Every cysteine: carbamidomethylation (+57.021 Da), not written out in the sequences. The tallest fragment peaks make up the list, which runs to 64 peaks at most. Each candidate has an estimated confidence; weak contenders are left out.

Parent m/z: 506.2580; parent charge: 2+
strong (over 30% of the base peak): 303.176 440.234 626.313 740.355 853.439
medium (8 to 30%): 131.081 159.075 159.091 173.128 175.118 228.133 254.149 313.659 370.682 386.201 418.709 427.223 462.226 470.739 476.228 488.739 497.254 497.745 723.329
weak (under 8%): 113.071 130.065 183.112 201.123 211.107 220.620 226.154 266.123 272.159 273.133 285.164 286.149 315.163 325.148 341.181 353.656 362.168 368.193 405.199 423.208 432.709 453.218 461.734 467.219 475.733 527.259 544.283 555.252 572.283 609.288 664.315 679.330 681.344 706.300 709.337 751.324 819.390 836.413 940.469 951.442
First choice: ASLNWHQR (prob. 99%)
Mass error: -3.1 ppm
Intensity explained: 87%
Protein: Zinc finger protein 692 (ZNF692, Q9BU19)
Protein positions: 430-437
Neutral mass: 1010.501 Da
Annotation: 175.118 -> y1 +R, 303.176 -> y2 +Q, 440.234 -> y3 +H, 626.313 -> y4 +W, 313.659 -> y4^2, 740.355 -> y5 +N, 370.682 -> y5^2, 853.439 -> y6 +L, 427.223 -> y6^2, 940.469 -> y7 +S, 470.739 -> y7^2, 159.075 -> b2 +AS, 272.159 -> b3 +L, 386.201 -> b4 +N, 572.283 -> b5 +W, 709.337 -> b6 +H, 285.164 -> y2-H2O, 286.149 -> y2-NH3, 423.208 -> y3-NH3, 609.288 -> y4-NH3, 723.329 -> y5-NH3, 362.168 -> y5-NH3^2, 836.413 -> y6-NH3, 418.709 -> y6-NH3^2, 461.734 -> y7-H2O^2, 462.226 -> y7-NH3^2, 254.149 -> b3-H2O, 368.193 -> b4-H2O, 555.252 -> b5-NH3, 819.390 -> b7-H2O, 131.081 -> a2, 544.283 -> a5, 681.344 -> a6, 497.254 -> parent-H2O^2, 497.745 -> parent-NH3^2, 173.128 -> internal SL-CO, 183.112 -> internal SL-H2O, 201.123 -> internal SL, 228.133 -> internal LN, 266.123 -> internal HQ, 315.163 -> internal SLN, 159.091 -> immonium W

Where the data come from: Species: Homo sapiens. The sample was digested using trypsin. Fragmented by HCD.